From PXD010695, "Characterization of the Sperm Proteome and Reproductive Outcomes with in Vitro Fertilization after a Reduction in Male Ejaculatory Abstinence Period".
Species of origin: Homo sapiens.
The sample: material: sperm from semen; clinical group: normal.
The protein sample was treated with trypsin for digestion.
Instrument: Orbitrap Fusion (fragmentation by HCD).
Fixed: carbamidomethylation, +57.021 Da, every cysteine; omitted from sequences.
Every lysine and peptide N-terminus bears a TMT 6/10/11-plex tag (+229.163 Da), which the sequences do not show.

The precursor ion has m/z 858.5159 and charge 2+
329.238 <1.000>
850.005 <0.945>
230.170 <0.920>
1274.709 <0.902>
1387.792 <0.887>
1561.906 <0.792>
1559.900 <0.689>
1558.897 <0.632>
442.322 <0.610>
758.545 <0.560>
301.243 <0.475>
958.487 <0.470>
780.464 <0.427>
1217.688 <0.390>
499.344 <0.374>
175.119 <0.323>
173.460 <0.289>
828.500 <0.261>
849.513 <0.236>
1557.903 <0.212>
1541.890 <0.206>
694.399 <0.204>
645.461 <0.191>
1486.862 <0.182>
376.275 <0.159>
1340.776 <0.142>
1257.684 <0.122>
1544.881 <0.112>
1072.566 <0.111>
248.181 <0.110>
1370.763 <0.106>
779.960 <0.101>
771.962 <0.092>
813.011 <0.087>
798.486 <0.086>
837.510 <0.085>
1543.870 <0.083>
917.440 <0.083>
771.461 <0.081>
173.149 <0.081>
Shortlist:
1) VLGPCSDILKR [high]
Mods: only the fixed ones | Molecular formula: C70[13C]8H136N18[15N]2O20S | Matched intensity: 64% | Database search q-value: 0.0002 | Protein match: cAMP-dependent protein kinase type I-alpha regulatory subunit (PRKAR1A, P10644) | Location: 358-368 | Protein's organism: Homo sapiens | Precursor neutral mass: 1715.017 Da
Identified fragments:
175.12 → y1
230.17 → whole tag
301.24 → a1
329.24 → b1
442.32 → b2
499.34 → b3
645.46 → y3
694.40 → y10++
758.55 → y4
771.46 → b10++
771.96 → b10++ isotope
849.51 → precursor-H2O++
850.01 → precursor-NH3++
958.49 → b7
1217.69 → y8
1257.68 → y9-NH3
1274.71 → y9
1370.76 → y10-NH3
1387.79 → y10